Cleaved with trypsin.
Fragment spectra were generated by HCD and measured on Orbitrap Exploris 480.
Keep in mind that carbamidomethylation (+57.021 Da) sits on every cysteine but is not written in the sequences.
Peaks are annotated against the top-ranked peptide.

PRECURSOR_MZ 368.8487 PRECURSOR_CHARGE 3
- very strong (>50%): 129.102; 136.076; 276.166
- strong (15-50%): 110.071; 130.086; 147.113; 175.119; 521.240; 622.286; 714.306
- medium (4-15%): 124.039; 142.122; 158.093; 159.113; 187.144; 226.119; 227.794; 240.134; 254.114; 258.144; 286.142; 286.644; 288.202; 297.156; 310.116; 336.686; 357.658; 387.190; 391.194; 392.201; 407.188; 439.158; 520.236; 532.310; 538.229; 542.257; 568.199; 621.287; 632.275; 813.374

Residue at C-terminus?
K, that is, lysine.

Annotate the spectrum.
110.071  H immonium
129.102  y1-H2O+
130.086  y1-NH3+
136.076  Y immonium
147.113  y1+
258.144  y2-H2O+
310.116  GDH internal
357.658  y6++
387.190  y3-H2O+
407.188  y7++
439.158  GDHE internal
542.257  y4+
714.306  y6+
813.374  y7+

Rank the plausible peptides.
YKVGDHEEK (99%)

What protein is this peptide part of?
Protein arginine N-methyltransferase 6 (Prmt6, Q6NZB1), residues 362 to 370.